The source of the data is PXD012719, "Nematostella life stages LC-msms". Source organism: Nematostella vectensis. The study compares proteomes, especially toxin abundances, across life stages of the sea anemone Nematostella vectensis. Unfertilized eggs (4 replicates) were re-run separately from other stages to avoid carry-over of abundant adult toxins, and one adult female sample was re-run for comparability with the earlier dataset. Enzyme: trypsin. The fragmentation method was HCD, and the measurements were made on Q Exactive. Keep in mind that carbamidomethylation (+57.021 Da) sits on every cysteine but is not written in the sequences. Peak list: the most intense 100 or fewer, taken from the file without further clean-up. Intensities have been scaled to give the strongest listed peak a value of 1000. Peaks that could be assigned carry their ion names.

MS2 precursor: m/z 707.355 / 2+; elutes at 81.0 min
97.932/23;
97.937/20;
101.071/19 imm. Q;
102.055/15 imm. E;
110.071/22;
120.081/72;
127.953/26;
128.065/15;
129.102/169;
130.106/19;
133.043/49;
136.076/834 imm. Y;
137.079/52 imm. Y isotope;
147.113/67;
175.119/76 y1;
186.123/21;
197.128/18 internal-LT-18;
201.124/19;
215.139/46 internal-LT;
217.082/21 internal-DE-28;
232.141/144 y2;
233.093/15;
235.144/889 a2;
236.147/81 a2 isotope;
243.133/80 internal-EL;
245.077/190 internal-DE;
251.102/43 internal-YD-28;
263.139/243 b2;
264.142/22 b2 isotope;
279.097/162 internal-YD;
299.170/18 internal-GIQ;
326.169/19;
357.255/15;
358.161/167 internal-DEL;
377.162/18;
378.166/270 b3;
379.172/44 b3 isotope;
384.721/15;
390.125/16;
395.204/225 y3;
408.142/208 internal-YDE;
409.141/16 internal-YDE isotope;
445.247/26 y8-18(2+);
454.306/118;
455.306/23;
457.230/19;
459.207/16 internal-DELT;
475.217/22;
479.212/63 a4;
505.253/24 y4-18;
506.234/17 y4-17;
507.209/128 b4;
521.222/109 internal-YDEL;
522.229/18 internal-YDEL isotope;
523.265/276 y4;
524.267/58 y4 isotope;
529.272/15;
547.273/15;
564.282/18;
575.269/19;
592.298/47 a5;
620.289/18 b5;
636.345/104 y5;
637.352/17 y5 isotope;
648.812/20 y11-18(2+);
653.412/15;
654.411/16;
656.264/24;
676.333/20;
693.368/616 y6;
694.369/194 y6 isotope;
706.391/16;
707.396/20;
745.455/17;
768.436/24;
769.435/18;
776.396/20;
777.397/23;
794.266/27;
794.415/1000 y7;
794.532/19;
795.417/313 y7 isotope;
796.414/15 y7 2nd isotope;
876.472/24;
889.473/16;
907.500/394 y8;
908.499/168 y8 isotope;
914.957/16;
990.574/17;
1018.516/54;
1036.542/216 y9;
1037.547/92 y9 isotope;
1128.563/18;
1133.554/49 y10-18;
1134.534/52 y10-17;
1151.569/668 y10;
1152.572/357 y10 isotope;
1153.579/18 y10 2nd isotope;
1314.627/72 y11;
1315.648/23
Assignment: VYDELTGIQYGR [99%]
Molecular formula: C63H96N16O21 | Matched intensity: 87% | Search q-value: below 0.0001 | From protein: Branched-chain-amino-acid aminotransferase (v1g246094, A7SLW1) | Position in protein: 382-393 | Taxon: Nematostella vectensis | Residues the ladder does not order: none